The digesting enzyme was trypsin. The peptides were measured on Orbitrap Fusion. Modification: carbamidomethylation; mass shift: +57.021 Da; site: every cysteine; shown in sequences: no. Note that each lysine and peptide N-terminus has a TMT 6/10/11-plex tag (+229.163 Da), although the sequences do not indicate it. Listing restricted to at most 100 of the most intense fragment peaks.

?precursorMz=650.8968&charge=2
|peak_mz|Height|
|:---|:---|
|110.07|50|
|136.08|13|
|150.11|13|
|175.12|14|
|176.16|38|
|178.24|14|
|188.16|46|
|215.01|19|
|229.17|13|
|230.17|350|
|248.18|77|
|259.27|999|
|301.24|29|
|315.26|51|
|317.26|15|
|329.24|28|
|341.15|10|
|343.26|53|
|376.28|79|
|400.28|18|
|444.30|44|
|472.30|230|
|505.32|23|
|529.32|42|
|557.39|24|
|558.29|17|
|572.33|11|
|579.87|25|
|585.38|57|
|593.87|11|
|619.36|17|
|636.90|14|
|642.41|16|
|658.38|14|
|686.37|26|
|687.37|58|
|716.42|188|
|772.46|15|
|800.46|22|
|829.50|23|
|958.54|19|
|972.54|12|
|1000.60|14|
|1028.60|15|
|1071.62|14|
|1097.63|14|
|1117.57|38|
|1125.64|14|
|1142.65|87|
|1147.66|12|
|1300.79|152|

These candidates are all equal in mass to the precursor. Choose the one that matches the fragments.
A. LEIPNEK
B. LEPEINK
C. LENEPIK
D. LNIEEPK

A - LEIPNEK.

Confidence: confident
Fragment matches: 230.17 = intact tag | 315.26 = a1 | 341.15 = internal PNE | 343.26 = b1 | 376.28 = y1 | 444.30 = a2 | 472.30 = b2 | 505.32 = y2 | 557.39 = a3 | 585.38 = b3 | 619.36 = y3 | 716.42 = y4 | 829.50 = y5 | 958.54 = y6 | 1300.79 = p